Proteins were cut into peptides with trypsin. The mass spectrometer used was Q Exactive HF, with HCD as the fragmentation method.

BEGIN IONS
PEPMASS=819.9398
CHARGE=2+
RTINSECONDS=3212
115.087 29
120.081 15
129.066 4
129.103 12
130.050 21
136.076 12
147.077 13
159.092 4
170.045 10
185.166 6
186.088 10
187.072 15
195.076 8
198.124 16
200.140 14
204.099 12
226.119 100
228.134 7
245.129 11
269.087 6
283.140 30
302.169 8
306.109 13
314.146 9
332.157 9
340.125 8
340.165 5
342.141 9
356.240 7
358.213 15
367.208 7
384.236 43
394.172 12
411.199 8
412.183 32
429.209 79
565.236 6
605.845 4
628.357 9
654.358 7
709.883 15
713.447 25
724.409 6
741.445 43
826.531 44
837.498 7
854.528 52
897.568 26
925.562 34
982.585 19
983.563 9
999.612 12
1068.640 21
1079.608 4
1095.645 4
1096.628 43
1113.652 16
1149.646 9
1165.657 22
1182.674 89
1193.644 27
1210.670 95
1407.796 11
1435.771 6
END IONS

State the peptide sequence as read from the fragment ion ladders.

A precursor at m/z 819.9398 with charge 2+ means a neutral mass of 1637.865 Da.

We read the y series from the C-terminus, starting from water plus a proton (19.018):
y1 147.077: +128.059 = Q
y2 204.099: +57.022 = G
y3 332.157: +128.058 = Q
y4 429.209: +97.052 = P
Difference between MH+ and the last y ion: 1209.66 = a gap (residues unknown)

b ladder from the N-terminus, baseline proton = 1.007:
b2 228.134: +227.127 = possibly A + R, or L/I + N, or Q + V (order not shown)
b3 384.236: +156.102 = R
b5 628.357: +244.121 = possibly F + P, or L/I + M (order not shown)
b6 741.445: +113.088 = L/I
b7 854.528: +113.083 = L/I
b8 925.562: +71.034 = A
b9 982.585: +57.023 = G
b10 1096.628: +114.043 = N
b11 1210.670: +114.042 = N
b13 1435.771: +225.101 = possibly P + Q (order not shown)
The last b ion falls 185.09 short of MH+ minus water, which corresponds to possibly A + N, or G + Q (order not shown)

These steps get as far as [227.127]R[244.121]LLAGNNPQGQ, leaving the gaps open. L is written for L/I.

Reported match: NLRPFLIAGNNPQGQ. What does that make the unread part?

The gap of 227.127 is NL, calculated 227.127.
The gap of 244.121 is PF, calculated 244.121.
Calculated mass 1637.864 Da; observed 1637.865 Da.

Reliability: 99%
Matched peaks: y_1 = 147.077, y_2 = 204.099, y_3 = 332.157, y_4 = 429.209, b_2 = 228.134, b_3 = 384.236, b_5 = 628.357, b_6 = 741.445, b_7 = 854.528, b_8 = 925.562, b_9 = 982.585, b_10 = 1096.628, b_11 = 1210.670, b_11^2 = 605.845, b_12^2 = 654.358, b_13 = 1435.771, y_1-H2O = 129.066, y_1-NH3 = 130.050, y_2-H2O = 186.088, y_2-NH3 = 187.072, y_3-H2O = 314.146, y_4-H2O = 411.199, y_4-NH3 = 412.183, b_3-NH3 = 367.208, b_6-NH3 = 724.409, b_7-NH3 = 837.498, b_10-NH3 = 1079.608, b_11-NH3 = 1193.644, b_13-NH3^2 = 709.883, a_2 = 200.140, a_3 = 356.240, a_6 = 713.447, a_7 = 826.531, a_8 = 897.568, a_10 = 1068.640, a_11 = 1182.674, a_13 = 1407.796, internal PQ-CO = 198.124, internal PQ = 226.119, internal PF = 245.129, internal PQG = 283.140, internal PFL = 358.213, imm(F) = 120.081